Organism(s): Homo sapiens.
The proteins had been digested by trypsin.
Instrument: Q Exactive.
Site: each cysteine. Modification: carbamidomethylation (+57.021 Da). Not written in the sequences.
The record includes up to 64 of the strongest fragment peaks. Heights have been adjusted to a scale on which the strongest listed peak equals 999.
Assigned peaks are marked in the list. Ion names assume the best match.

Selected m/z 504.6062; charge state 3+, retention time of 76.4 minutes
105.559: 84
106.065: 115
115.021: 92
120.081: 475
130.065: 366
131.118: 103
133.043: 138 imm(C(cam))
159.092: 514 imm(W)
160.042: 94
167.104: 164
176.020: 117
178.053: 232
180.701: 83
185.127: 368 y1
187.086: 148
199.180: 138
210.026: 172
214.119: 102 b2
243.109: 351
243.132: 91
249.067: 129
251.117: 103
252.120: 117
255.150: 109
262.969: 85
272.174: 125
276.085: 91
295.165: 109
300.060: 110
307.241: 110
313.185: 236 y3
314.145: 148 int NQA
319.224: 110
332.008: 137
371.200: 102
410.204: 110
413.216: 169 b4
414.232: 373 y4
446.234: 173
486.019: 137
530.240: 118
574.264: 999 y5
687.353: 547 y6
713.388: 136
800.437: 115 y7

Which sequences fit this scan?
VNQAIWLLCTGAR[Label:13C(6)15N(4)], probability 99%

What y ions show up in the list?
y1, y3, y4, y5, y6 and y7.

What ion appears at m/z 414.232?
The annotation at m/z 414.232 is y4, which stands for the last 4 residues (TGAR), charge 1+.